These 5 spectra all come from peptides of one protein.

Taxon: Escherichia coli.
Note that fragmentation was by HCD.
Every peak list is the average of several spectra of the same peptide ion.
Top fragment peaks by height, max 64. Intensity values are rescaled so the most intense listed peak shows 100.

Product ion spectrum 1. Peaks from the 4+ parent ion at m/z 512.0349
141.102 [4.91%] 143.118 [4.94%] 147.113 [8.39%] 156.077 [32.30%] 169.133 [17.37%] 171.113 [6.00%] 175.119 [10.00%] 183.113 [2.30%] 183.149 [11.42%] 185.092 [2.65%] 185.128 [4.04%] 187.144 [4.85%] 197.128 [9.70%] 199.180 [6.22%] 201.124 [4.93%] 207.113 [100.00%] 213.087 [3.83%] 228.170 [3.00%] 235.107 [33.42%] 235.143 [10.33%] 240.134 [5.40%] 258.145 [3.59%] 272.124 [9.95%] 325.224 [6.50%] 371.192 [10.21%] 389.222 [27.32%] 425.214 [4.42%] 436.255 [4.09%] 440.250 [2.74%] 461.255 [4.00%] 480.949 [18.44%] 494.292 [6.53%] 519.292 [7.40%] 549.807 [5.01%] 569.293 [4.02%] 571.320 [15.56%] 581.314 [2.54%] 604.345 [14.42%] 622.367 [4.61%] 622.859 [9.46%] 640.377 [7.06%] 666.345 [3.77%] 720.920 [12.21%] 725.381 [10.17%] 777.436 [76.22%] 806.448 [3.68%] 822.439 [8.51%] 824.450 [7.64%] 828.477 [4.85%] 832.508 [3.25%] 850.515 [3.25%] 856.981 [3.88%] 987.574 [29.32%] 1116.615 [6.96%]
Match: AYVGVDPVKEPIPVRPTAH
How sure: 0.99
Peaks accounted for: y1 (156.077), int PV-CO (169.133), int DP-CO (185.092), int PV (197.128), a2 (207.113), int DP (213.087), int VK (228.170), b2 (235.107), int KE-H2O (240.134), int KE (258.145), int GVD (272.124), int PVK (325.224), int VGVD (371.192), y7(2+) (389.222), y4 (425.214), int DPVK (440.250), y13(3+) (480.949), y9(2+) (494.292), y14(3+) (519.292), y10-H2O(2+) (549.807), y16(3+) (571.320), y5 (581.314), y17(3+) (604.345), int PVRPTA (622.367), y11(2+) (622.859), y13(2+) (720.920), y7 (777.436), y9 (987.574), y10 (1116.615)

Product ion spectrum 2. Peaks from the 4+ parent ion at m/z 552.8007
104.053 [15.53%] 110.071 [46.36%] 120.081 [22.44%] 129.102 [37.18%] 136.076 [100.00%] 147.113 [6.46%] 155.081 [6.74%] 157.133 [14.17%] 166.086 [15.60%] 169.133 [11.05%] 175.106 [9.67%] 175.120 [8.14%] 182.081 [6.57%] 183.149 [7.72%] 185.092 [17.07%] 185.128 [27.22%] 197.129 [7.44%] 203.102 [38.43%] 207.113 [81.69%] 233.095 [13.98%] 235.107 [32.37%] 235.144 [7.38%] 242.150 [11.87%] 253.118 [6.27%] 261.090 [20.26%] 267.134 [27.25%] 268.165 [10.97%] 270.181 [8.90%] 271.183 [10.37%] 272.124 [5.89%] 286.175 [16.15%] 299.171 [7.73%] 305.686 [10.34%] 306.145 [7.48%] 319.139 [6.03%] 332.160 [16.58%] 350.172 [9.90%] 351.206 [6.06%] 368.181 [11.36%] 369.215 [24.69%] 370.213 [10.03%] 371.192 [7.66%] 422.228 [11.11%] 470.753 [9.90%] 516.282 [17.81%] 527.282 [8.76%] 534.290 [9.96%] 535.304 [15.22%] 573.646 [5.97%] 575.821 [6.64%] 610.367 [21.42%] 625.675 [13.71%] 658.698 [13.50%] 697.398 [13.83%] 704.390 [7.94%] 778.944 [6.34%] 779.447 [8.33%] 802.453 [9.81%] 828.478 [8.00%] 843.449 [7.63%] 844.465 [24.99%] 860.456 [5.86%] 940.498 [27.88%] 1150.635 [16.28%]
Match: AYVGVDPVKEPIPVRPTAHY
How sure: 0.99
Peaks accounted for: immonium H (110.071), immonium Y (136.076), int PV-CO (169.133), y1 (182.081), int PV (197.129), a2 (207.113), b2 (235.107), int GVD (272.124), y2 (319.139), int VGVD (371.192), y7(2+) (422.228), y8(2+) (470.753), y14(3+) (535.304), y15(3+) (573.646), y10(2+) (575.821), y17(3+) (625.675), y18(3+) (658.698), y12(2+) (704.390), y14(2+) (802.453), y7 (843.449), y8 (940.498), y10 (1150.635)

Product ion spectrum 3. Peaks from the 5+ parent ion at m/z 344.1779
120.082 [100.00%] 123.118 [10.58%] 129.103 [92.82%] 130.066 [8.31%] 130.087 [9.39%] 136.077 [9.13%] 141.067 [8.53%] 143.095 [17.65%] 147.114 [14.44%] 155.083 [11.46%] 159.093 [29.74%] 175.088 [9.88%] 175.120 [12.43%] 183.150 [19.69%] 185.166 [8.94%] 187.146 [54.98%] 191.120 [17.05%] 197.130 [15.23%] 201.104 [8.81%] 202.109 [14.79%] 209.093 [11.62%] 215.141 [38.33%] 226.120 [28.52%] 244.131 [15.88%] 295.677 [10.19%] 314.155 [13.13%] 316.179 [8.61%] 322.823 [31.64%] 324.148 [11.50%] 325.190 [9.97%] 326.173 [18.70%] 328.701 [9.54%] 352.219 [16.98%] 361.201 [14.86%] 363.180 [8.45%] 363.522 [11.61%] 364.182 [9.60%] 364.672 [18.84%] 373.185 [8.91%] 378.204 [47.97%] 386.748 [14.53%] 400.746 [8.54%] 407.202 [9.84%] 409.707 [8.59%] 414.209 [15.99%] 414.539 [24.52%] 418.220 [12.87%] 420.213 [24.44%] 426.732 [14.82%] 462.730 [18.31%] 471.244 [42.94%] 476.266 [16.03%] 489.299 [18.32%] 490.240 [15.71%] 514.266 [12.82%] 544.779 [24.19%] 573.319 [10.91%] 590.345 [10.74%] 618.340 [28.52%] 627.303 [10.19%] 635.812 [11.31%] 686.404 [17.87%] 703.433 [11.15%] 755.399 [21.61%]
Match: DKVSQAFWHEWRK
How sure: 0.99
Peaks accounted for: immonium F (120.082), y1-H2O (129.103), y1-NH3 (130.087), y1 (147.114), immonium W (159.093), b2-H2O (226.120), b2 (244.131), b3-H2O (325.190), b3-NH3 (326.173), y7(3+) (363.522), y5(2+) (378.204), y6-NH3(2+) (462.730), y6(2+) (471.244), y3 (489.299), y7(2+) (544.779), y4 (618.340), y9-NH3(2+) (635.812), y5 (755.399)

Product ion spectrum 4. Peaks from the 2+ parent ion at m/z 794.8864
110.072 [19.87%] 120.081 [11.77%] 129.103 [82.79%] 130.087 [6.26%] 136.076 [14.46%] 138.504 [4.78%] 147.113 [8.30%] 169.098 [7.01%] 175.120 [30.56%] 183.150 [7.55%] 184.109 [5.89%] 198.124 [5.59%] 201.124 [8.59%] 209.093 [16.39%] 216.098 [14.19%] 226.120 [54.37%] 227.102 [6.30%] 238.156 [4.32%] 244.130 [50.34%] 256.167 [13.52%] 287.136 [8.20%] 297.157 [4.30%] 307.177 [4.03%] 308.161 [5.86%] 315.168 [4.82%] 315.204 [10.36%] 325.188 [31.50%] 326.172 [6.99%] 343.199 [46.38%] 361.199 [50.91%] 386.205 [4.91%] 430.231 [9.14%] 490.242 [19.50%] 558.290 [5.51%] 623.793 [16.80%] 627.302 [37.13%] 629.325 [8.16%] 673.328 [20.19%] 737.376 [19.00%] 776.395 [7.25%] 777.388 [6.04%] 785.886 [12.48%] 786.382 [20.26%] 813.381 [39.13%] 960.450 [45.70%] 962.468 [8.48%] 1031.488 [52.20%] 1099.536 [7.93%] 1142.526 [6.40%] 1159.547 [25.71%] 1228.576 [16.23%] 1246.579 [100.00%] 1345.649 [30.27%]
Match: DKVSQAFWHEWR
How sure: 0.99
Peaks accounted for: immonium H (110.072), immonium F (120.081), y1 (175.120), int SQ (216.098), b2-H2O (226.120), b2-NH3 (227.102), b2 (244.130), int SQA (287.136), b6(2+) (315.168), a3 (315.204), b3-H2O (325.188), b3-NH3 (326.172), b3 (343.199), y2 (361.199), int VSQA (386.205), b4 (430.231), y3 (490.242), b5 (558.290), y9(2+) (623.793), y4 (627.302), b6 (629.325), y10(2+) (673.328), y11(2+) (737.376), b7 (776.395), b7 13C (777.388), p-H2O(2+) (785.886), p-NH3(2+) (786.382), y5 (813.381), y6 (960.450), b8 (962.468), y7 (1031.488), b9 (1099.536), y8-NH3 (1142.526), y8 (1159.547), b10 (1228.576), y9 (1246.579), y10 (1345.649)

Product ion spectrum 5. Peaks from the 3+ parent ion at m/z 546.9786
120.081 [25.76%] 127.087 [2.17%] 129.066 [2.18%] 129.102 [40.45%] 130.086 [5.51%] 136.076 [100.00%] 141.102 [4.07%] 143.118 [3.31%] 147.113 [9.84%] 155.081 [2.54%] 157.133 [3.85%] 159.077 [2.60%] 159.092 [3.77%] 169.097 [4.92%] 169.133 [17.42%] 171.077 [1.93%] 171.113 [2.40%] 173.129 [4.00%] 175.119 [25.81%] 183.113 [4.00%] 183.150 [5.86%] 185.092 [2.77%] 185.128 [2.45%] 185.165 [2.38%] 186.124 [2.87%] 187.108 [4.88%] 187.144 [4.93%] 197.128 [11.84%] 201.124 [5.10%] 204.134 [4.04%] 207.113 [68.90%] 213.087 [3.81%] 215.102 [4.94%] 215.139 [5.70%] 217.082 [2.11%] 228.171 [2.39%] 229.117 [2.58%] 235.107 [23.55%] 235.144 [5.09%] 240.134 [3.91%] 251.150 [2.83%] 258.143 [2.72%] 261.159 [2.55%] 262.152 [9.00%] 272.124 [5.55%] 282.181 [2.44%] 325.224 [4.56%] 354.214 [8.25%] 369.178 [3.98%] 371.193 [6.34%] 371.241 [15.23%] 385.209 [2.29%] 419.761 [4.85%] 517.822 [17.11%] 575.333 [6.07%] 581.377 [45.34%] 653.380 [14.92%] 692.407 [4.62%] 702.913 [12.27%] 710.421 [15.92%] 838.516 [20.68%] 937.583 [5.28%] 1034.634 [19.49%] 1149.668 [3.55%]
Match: AYVGVDPVKEPIPVR
How sure: 0.99
Peaks accounted for: immonium Y (136.076), int PV-CO (169.133), y1 (175.119), int DP-CO (185.092), y3(2+) (186.124), int VD-CO (187.108), int PV (197.128), a2 (207.113), int DP (213.087), int VD (215.102), int VK (228.171), b2 (235.107), int KE-H2O (240.134), int KE (258.143), int GVD (272.124), int PVK (325.224), y3-NH3 (354.214), int GVDP (369.178), int VGVD (371.193), y3 (371.241), y7(2+) (419.761), y9(2+) (517.822), y10(2+) (575.333), y5 (581.377), y12(2+) (653.380), y6-H2O (692.407), y13(2+) (702.913), y6 (710.421), y7 (838.516), y8 (937.583), y9 (1034.634), y10 (1149.668)

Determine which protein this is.
Fumarate reductase flavoprotein subunit (frdA, P00363).

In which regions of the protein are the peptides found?
DKVSQAFWHEWR (289-300), DKVSQAFWHEWRK (289-301), AYVGVDPVKEPIPVR (338-352), AYVGVDPVKEPIPVRPTAH (338-356), AYVGVDPVKEPIPVRPTAHY (338-357).

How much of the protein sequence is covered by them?
Covered: 33 of 602 residues = 5%.